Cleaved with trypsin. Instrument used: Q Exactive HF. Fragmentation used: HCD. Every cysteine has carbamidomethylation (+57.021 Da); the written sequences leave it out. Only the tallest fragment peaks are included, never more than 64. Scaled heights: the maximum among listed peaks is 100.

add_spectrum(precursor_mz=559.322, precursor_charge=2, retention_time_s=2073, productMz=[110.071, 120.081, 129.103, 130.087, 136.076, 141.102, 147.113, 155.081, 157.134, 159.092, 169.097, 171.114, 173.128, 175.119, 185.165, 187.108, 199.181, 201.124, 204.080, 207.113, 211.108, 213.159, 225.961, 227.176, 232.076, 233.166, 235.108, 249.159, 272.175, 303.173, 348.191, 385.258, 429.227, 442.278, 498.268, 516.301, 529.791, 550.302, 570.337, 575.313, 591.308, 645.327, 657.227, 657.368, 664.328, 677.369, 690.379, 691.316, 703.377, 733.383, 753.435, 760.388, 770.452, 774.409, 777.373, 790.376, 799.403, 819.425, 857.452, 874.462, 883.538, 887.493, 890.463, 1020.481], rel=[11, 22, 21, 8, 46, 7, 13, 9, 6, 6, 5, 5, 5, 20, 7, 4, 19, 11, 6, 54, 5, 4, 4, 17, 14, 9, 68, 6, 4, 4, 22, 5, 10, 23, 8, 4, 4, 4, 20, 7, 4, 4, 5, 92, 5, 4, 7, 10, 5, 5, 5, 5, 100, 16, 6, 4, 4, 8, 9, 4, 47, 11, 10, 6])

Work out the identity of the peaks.
imm. Y at 136.076; internal-GP at 155.081; internal-LS-CO at 173.128; y1 at 175.119; internal-IL-CO at 199.181; internal-LS at 201.124; a2 at 207.113; internal-IL at 227.176; b2 at 235.108; b3 at 348.191; y3 at 385.258; y4 at 442.278; y5 at 570.337; y6 at 657.368; b7 at 733.383; y7 at 770.452; y8 at 883.538

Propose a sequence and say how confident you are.
AYILSQGPLR (99%)

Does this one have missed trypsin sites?
No, none.

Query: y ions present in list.
y1, y3, y4, y5, y6, y7 and y8.